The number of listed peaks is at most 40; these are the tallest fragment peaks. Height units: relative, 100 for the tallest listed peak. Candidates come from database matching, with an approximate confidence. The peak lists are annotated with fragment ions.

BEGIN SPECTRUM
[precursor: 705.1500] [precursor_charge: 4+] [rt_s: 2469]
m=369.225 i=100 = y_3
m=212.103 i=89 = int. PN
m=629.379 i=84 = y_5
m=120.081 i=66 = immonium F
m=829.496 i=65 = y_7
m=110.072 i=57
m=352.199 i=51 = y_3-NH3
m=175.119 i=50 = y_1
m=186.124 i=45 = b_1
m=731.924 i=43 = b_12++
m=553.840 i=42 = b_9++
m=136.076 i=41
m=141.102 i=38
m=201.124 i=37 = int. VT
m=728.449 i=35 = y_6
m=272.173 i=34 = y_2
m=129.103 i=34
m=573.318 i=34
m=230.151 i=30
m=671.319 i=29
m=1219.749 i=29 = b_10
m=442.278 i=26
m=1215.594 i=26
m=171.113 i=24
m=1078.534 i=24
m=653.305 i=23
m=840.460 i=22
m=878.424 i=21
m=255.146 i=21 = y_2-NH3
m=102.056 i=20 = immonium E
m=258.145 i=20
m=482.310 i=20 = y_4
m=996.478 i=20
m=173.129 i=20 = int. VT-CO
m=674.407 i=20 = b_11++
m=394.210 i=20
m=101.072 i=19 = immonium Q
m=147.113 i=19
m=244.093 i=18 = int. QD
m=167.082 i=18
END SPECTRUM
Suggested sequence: (cam)-KVEVRPQVLIQDESPNVTVFIPPR (confidence 0.80) / K(cam)VEVRPQVLIQDESPNVTVFIPPR (confidence 0.05)
Localization is not certain.
From protein: Ig mu chain C region (IGHM, A0A3Q2H908)
Protein positions: 223-246
Taxon: Equus caballus
Measured neutral mass: 2816.571 Da

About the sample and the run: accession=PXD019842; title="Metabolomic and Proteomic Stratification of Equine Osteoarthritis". The sample analysed here came from Equus caballus. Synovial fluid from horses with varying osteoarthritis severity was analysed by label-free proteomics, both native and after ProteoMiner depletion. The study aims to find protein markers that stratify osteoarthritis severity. Sample details: material: synovial fluid; extract: native (no depletion). Proteins were cut into peptides with trypsin. Data were collected on Q Exactive.